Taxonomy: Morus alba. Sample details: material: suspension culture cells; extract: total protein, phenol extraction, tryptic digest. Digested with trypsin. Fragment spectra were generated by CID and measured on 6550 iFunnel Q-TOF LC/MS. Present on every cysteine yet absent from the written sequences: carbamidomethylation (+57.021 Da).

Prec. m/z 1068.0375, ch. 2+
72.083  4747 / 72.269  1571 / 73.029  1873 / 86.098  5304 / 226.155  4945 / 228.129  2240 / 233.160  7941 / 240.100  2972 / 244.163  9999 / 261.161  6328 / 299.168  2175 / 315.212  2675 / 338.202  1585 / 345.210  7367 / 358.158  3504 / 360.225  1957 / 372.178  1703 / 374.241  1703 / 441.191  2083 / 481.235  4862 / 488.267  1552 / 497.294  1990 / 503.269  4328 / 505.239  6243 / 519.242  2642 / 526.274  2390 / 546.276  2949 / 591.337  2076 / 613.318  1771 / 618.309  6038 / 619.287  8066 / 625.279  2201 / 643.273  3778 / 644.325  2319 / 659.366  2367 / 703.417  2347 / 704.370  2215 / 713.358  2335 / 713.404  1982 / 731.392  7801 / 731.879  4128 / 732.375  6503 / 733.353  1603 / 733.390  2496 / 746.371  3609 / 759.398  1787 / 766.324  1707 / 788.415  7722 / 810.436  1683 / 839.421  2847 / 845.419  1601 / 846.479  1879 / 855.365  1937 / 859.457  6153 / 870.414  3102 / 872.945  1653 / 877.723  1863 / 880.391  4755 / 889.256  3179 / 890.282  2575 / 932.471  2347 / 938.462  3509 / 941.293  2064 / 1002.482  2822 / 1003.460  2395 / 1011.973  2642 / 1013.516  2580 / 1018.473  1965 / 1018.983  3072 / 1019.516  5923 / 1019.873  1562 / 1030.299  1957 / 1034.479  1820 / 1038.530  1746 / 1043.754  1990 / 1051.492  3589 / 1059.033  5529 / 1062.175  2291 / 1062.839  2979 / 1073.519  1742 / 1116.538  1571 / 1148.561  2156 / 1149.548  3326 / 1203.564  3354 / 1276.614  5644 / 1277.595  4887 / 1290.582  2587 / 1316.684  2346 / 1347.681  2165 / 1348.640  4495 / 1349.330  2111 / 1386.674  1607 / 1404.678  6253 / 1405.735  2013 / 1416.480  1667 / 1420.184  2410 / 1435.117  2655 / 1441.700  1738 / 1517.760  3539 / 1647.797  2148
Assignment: IFVEELGAQESSLLNCTPK - confident
Modified residues: only the fixed ones | Error: -0.5 ppm | Matched intensity: 42% | Bond coverage: 14 of 18 | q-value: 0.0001 | Protein match: phosphoglucomutase (alpha-D-glucose-1,6-bisphosphate-dependent) (L484_011993, W9RGV2) | Measured neutral mass: 2134.060 Da | Order not shown by the fragments: I1-F2, S12-L13, P18-K19
Ions assigned: {"Imm-V": 72.08, "Imm-L/I": 86.10, "y2-H2O": 226.16, "y2": 244.16, "b2": 261.16, "y3": 345.21, "internal-VEE": 358.16, "b3": 360.23, "internal-EEL": 372.18, "y4": 505.24, "b5": 618.31, "y5": 619.29, "b6": 731.39, "y6": 732.38, "y14²⁺": 759.40, "b7": 788.42, "b8": 859.46, "y8": 932.47, "y9-NH3": 1002.48, "y9": 1019.52, "precursor-H2O²⁺": 1059.03, "b10": 1116.54, "y10": 1148.56, "y11": 1276.61, "y12": 1347.68, "b13-NH3": 1386.67, "y13": 1404.68, "y14": 1517.76}